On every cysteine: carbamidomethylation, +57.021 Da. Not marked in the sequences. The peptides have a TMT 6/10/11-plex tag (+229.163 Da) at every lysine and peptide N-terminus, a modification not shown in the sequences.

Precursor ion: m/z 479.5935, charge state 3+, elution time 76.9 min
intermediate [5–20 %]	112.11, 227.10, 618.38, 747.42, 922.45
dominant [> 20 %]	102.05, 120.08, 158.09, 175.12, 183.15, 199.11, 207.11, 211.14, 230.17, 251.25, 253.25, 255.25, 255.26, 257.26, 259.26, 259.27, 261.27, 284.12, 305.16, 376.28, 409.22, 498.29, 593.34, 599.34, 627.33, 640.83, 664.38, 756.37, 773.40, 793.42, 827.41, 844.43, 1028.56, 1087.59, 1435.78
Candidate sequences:
- EREEALASFR 0.99
PTMs: only the fixed ones | Elemental formula: C59[13C]4H102N17[15N]O20 | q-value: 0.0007 | Protein: RNA helicase (MGAL_10B055358, A0A8B6C6W9) | Residues: 646-655 | Organism: Mytilus galloprovincialis | Observed mass: 1435.759 Da
Peaks accounted for: 102.05 (imm(E)), 120.08 (imm(F)), 158.09 (y1-17), 175.12 (y1), 230.17 (intact tag), 305.16 (y2-17), 409.22 (y3), 498.29 (b2-17), 593.34 (y5), 627.33 (b3-17), 664.38 (y6), 756.37 (b4-17), 773.40 (b4), 793.42 (y7), 827.41 (b5-17), 844.43 (b5), 922.45 (y8), 1028.56 (b7)

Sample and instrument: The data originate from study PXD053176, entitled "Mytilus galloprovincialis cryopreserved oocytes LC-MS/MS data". Source organism: Mytilus galloprovincialis. Recorded for this sample: material: oocytes; multiplexed conditions: seawater control, DMSO 1.5 M, ethylene glycol 1.5 M, each cryoprotectant with flash freezing or monitored slow freezing; fraction: 1. Cleaved with trypsin. Which instrument? LTQ Orbitrap Elite.